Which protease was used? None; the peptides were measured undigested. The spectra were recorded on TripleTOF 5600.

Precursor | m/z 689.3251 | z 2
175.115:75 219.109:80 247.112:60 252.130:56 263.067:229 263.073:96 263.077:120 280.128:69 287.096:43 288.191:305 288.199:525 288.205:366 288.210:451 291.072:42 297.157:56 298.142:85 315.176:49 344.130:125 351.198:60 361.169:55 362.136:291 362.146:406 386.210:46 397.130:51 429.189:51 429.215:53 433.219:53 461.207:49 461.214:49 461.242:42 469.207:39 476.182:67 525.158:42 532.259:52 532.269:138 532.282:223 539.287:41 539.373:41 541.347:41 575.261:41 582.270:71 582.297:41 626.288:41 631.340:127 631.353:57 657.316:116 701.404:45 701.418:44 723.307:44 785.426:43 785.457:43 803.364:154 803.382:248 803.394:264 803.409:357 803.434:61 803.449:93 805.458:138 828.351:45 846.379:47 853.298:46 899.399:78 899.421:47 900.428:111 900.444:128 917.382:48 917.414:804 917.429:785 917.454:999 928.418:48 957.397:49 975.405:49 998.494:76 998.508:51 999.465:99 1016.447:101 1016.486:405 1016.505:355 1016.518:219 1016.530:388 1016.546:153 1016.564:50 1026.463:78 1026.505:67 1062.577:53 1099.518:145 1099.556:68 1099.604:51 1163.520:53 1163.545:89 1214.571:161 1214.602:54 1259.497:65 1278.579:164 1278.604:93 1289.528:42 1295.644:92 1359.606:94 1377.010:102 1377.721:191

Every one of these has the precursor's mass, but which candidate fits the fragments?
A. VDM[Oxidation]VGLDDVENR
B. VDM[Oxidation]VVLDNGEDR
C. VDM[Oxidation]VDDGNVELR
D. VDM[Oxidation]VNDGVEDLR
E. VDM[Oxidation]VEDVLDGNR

Option D. Per candidate, the matched b and y ions number 8 for A, 8 for B, 9 for C, 15 for D and 8 for E.

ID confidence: 0.99
Ions assigned: 175.115 y1; 287.096 int(NDG); 288.205 y2; 298.142 b3-CH4SO; 344.130 b3-H2O; 362.136 b3; 386.210 y3-NH3; 433.219 a4; 461.207 b4; 476.182 int(DM[Oxidation]VN); 532.269 y4; 575.261 b5; 582.270 y10(2+); 626.288 b6-CH4SO; 631.340 y5; 657.316 precursor-CH4SO(2+); 803.394 y7; 828.351 b8-H2O; 846.379 b8; 899.421 y8-H2O; 900.428 y8-NH3; 917.429 y8; 957.397 b9-H2O; 975.405 b9; 998.494 y9-H2O; 999.465 y9-NH3; 1016.505 y9; 1163.545 y10; 1214.571 y11-CH4SO; 1278.579 y11